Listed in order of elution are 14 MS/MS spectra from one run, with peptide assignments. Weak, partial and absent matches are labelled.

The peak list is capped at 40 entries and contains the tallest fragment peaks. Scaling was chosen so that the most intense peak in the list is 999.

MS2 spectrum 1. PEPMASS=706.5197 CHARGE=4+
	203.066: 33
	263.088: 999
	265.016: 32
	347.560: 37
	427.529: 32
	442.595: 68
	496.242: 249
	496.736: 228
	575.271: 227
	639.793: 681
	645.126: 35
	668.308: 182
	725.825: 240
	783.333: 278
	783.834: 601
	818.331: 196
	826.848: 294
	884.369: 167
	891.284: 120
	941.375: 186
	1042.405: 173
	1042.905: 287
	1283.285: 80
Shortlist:
* RERPEHADSAEGDDSN[Deamidated]DSDSSDNADE at M+2, probability 50%
* RERPEHADSAEGDDSNDSDSSDN[Deamidated]ADE at M+2, probability 35%
Organism: Pseudomonas putida
Assigned peaks for the first candidate: 203.066 DS internal; 263.088 y2; 496.242 b8++; 575.271 b10++; 639.793 b11++; 668.308 b12++; 725.825 b13++; 783.333 b14++; 783.834 b14++ isotope; 818.331 b15-NH3++; 826.848 b15++; 884.369 b16++; 1042.905 b19++

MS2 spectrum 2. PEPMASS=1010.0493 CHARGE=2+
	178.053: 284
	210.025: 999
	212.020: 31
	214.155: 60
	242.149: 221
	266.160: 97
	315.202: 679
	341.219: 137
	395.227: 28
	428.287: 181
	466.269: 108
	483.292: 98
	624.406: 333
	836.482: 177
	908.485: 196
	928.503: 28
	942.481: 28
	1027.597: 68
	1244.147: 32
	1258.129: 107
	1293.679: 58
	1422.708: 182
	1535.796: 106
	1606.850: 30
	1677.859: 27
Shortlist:
* QLVAAIENNQTPDPVLPAK at M+1, probability 99%
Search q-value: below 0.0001; Organism: Pseudomonas putida
Assigned peaks: 214.155 a2; 242.149 b2; 315.202 y3; 341.219 b3; 395.227 b4-NH3; 428.287 y4; 466.269 b5-NH3; 483.292 b5; 624.406 y6; 836.482 y8; 1293.679 y12; 1422.708 y13; 1535.796 y14; 1606.850 y15; 1677.859 y16

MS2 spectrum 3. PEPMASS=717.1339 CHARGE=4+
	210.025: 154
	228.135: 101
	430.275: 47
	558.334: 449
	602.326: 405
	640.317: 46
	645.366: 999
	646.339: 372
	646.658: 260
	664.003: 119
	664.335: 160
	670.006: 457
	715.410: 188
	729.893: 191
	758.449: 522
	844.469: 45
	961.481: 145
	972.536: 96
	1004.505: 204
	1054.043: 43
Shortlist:
* EAAIHQQIHSQIGHVSAEAVLSGGGLVR at M+1, probability 25%
* EAAIHQQIHSQIGHVSAEAVISGGGLVR at M+1, probability 25%
* EAAIHQQIHGQIGHVSAETVLSGGGLVR at M+1, probability 10%
Assigned peaks for the first candidate: 228.135 GGL internal; 558.334 y6; 645.366 y7; 670.006 b19+++; 758.449 y8; 1004.505 b19++; 1054.043 b20++

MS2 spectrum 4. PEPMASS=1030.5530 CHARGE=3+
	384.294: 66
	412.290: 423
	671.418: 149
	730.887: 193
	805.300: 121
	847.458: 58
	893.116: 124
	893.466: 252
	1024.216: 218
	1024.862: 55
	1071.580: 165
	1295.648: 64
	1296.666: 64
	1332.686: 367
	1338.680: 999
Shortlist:
* KLGLPSTANSGGVHNLFVSHGVEDQAALIR at M+2, probability 30%
* KLGLPSTANAGGVHNLYVSHGVEDQAALIR at M+2, probability 30%
The fragments do not clearly separate these candidates.
Assigned peaks for the first candidate: 384.294 a4; 412.290 b4; 671.418 y6; 847.458 b17++; 1024.216 parent-NH3+++; 1071.580 y10; 1295.648 y12; 1338.680 y26++

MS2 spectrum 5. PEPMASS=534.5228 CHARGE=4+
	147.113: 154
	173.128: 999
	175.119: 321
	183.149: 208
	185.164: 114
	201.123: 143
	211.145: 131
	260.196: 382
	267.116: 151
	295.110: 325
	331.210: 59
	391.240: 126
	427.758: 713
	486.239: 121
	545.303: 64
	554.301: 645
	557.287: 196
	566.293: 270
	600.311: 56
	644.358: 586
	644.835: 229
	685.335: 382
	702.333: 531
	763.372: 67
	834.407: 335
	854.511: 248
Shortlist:
* TGN[Deamidated]KFERPVTVGYMYMLK, probability 75%
Assigned peaks: 147.113 y1; 260.196 y2; 391.240 y3; 554.301 y4; 557.287 b10-H2O++; 566.293 b10++; 685.335 y5; 834.407 b7

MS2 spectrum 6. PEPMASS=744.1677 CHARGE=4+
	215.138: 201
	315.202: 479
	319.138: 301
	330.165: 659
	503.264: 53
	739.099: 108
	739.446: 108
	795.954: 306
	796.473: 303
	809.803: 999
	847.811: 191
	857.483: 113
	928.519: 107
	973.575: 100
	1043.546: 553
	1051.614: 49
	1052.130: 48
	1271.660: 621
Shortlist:
* GFNLNPDLGVNLKPMLRPVLKPATPDR at M+1, probability 85%
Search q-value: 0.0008; Organism: Pseudomonas putida
Assigned peaks: 319.138 b3; 739.099 y20+++; 795.954 y14++; 809.803 y22+++; 847.811 y23+++; 973.575 y17++; 1051.614 y19++

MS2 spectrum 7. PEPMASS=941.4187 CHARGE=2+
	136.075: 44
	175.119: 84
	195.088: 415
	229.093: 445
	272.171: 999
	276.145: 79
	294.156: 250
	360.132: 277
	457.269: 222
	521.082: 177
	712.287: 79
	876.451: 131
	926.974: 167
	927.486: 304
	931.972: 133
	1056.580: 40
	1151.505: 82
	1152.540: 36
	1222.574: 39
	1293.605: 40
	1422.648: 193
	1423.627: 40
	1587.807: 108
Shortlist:
* NNMVEAAAEATEELM[Oxidation]NK at M+1, probability 90%
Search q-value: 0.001; Organism: Pseudomonas putida
Assigned peaks: 229.093 b2; 360.132 b3; 1151.505 y10; 1222.574 y11; 1293.605 y12; 1422.648 y13

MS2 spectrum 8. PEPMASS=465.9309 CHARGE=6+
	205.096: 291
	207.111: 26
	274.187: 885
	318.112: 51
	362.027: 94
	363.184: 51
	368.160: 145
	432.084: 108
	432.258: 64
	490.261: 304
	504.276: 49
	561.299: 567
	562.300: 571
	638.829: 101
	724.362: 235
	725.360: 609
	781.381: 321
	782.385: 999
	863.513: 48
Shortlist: none found

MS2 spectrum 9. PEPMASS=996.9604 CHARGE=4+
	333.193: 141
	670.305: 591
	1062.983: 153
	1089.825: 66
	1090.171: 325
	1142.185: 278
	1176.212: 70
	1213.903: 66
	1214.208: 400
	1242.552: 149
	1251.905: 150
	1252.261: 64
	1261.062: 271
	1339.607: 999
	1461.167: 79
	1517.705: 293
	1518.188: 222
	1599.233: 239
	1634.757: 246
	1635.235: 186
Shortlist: no reliable match

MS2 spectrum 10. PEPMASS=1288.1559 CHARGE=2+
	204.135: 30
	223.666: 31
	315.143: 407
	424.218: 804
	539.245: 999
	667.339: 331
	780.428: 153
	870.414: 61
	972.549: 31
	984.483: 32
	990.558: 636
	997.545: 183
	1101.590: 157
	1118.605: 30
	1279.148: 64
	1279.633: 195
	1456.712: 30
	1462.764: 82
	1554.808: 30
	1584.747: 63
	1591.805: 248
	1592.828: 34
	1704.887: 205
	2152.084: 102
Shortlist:
* AGWINAEQLEC[Carbamidomethyl]LAQPLLKN[Deamidated]GYGK at M+1, probability 80%
Assigned peaks: 204.135 y2; 315.143 b3; 424.218 y4; 539.245 y5; 667.339 y6; 780.428 y7; 870.414 b8; 990.558 y9; 1101.590 y10-NH3; 1118.605 y10; 1279.148 parent-NH3++; 1462.764 y13; 1584.747 b14; 1591.805 y14; 1704.887 y15

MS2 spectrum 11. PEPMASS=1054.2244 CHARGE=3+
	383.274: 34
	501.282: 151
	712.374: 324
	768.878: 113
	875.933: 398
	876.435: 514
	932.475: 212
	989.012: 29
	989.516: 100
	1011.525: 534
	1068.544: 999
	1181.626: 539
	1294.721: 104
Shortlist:
* RLIKNDFMAAFNDVDLILGPTTPNPAWK at M+3, probability 80%
* RLVKNDFMAAFNEVDIILGPTTPNPAWK at M+3, probability 10%
The fragments do not clearly separate these candidates.
Assigned peaks for the first candidate: 383.274 b3; 501.282 y4; 712.374 y6; 768.878 b13++; 875.933 b15++; 876.435 b15++ isotope; 932.475 b16++; 989.012 b17++; 989.516 b17++ isotope; 1011.525 y9; 1068.544 y10; 1181.626 y11; 1294.721 y12

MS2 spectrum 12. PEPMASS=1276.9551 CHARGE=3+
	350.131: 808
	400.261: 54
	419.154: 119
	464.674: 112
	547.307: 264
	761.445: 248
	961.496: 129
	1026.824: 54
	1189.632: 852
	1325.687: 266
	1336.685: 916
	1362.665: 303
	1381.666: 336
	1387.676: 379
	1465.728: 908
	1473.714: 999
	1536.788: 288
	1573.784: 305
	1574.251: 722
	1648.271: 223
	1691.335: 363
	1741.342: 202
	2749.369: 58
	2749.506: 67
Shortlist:
* AYDVSFSLGDGLRPGSIADANDAAQ[Deamidated]FGELETLGELTK, probability 85%
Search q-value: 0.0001; Organism: Pseudomonas putida
Assigned peaks: 350.131 b3; 547.307 y5; 761.445 y7; 1189.632 y11; 1336.685 y12; 1381.666 b13; 1387.676 y27++; 1465.728 y13; 1473.714 y29++; 1536.788 y14; 1573.784 y31++

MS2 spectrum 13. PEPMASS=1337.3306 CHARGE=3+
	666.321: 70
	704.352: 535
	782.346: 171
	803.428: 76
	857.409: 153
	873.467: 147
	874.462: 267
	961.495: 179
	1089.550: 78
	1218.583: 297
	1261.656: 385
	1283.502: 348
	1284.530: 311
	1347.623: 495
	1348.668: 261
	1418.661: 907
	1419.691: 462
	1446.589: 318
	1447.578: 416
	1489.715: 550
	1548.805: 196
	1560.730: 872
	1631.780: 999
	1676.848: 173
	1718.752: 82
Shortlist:
* KAGSSLESITSTVSSIQSMNQQIAAAAEQ[Deamidated]QSAVAEEISR at M+1, probability 85%
* KAGSSLESITSTVSSIQSMNQQIAAAAEQQ[Deamidated]SAVAEEISR at M+1, probability 5%
Organism: Pseudomonas putida
Assigned peaks for the first candidate: 704.352 y6; 803.428 y7; 873.467 b9; 874.462 y8; 961.495 y9; 1089.550 y10; 1218.583 y11; 1261.656 b13; 1347.623 y12; 1418.661 y13; 1489.715 y14; 1548.805 b16; 1560.730 y15; 1631.780 y16; 1676.848 b17

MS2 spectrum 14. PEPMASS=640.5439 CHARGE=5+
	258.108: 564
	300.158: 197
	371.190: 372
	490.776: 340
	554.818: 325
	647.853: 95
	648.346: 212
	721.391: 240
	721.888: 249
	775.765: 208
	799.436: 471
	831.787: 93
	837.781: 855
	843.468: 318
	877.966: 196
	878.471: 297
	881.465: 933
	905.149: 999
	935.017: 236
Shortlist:
* LGEALAMDATVEKIAELFADKHHTLFLGR at M+2, probability 80%
* LGEALAM[Oxidation]DGVVEKIAELFADKHHTLFLGR at M+2, probability 10%
The fragments do not clearly separate these candidates.
Assigned peaks for the first candidate: 258.108 GEA internal; 300.158 b3; 371.190 b4; 490.776 y8++; 554.818 y9++; 647.853 y11++; 721.391 y12++; 721.888 b14++; 775.765 y20+++; 799.436 y21+++; 837.781 y22+++; 843.468 y7; 877.966 y15++; 878.471 b17++; 881.465 y23+++; 905.149 y24+++

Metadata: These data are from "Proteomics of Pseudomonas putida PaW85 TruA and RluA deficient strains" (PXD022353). The biological material was derived from Pseudomonas putida KT2440. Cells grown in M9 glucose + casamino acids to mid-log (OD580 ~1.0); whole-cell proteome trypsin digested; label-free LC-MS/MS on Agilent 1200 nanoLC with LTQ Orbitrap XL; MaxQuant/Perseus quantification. Experimental condition: strain: PaW85 (KT2440 isogenic); material: whole cells; genotype: rluA deletion; medium: M9 glucose + casamino acids; time: mid-log phase. The digest was prepared with trypsin. Instrument for these spectra: LTQ Orbitrap XL.